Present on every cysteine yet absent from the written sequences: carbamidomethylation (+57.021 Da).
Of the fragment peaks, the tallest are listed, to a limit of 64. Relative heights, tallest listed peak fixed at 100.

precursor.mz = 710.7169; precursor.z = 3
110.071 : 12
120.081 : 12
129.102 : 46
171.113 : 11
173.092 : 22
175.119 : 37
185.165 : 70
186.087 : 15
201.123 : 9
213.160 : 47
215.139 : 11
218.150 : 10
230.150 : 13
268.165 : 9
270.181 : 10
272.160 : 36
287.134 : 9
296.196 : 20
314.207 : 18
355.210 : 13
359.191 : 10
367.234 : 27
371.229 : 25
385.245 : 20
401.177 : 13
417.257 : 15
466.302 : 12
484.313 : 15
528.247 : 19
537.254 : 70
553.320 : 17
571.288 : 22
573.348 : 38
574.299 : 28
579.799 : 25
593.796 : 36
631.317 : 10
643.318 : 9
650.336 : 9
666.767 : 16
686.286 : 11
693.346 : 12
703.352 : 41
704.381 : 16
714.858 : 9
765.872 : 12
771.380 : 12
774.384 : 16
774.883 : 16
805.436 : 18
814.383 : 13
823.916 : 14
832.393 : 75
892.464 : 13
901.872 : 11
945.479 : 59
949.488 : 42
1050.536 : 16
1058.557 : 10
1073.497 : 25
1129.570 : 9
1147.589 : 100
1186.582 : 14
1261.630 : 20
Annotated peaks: [(175.119, "y1 +R"), (417.257, "y2 +K[+114.0429]"), (573.348, "y4 +GV"), (704.381, "y5 +M"), (805.436, "y6 +T"), (892.464, "y7 +S"), (949.488, "y8 +G"), (1050.536, "y9 +T"), (1147.589, "y10 +P"), (574.299, "y10(2+)"), (1261.630, "y11 +N"), (631.317, "y11(2+)"), (774.384, "y14(2+) +TGQ"), (823.916, "y15(2+) +V"), (213.160, "b2 +VL"), (314.207, "b3 +T"), (385.245, "b4 +A"), (484.313, "b5 +V"), (1129.570, "y10-H2O"), (714.858, "y13-H2O(2+)"), (765.872, "y14-NH3(2+)"), (296.196, "b3-H2O"), (367.234, "b4-H2O"), (466.302, "b5-H2O"), (185.165, "a2"), (171.113, "internal AV"), (173.092, "internal TA"), (186.087, "internal GQ"), (201.123, "internal VT"), (215.139, "internal LT"), (270.181, "internal AVV"), (272.160, "internal TAV"), (287.134, "internal TGQ"), (371.229, "internal TAVV"), (401.177, "internal TGQN"), (774.883, "y14(2+)+i")]
Top candidate: VLTAVVTGQNPTGSTMGVK[+114.0429]R
Match confidence: near certain
Could also be: none found
Formula: C89H156N28O30S; Error: +1.2 ppm; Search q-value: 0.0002; Taxon: Phaffia rhodozyma

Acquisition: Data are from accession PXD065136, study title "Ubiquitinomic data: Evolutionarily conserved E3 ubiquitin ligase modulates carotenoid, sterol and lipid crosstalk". The sample analysed here came from Phaffia rhodozyma. Sample conditions: strain: CBS 6938; material: cells; time: 12 h culture; extract: K-ε-GG ubiquitin remnant peptide enrichment. Proteins were digested with trypsin. The fragmentation method was HCD, and the measurements were made on Q Exactive HF-X.